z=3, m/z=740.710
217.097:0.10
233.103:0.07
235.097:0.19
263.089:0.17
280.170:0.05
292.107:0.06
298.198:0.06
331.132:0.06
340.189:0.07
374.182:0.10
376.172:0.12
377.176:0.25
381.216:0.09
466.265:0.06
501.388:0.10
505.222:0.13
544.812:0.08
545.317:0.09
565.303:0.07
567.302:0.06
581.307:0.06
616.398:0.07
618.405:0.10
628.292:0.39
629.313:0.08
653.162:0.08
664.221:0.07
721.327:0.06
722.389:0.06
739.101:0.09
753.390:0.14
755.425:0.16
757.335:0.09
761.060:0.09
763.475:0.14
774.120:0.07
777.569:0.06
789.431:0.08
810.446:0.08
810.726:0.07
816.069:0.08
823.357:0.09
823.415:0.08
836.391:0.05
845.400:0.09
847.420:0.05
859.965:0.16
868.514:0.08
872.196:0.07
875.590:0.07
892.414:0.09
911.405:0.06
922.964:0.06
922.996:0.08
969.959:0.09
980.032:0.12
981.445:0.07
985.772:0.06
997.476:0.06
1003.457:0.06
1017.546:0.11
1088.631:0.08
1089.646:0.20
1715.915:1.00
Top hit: MMLEPLSTNDPEVFDIIKK 90%
Elemental formula: C99H162N22O31S2
Theoretical neutral mass: 2219.1218 Da
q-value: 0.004
Order taken from the database: P5-L6, S7-D10, P11-V13, D15-K19
Fragment matches: y5 (616.398), y6 +F (763.475), y9 +PEV (1088.631), y9++ (544.812), y13++ (753.390), y15 +PL (1715.915), y16++ +E (922.996), b2 +MM (263.089), b3 +L (376.172), b4 +E (505.222), a2 (235.097), int LEP (340.189), int PLSTND (628.292), y9++ M+1 (545.317)

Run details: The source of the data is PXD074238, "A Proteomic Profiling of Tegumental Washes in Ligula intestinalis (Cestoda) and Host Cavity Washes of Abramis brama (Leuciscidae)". Experimental condition: extract: PBS wash with protease inhibitors. Proteins were cut into peptides with trypsin. Spectrometer: timsTOF Pro.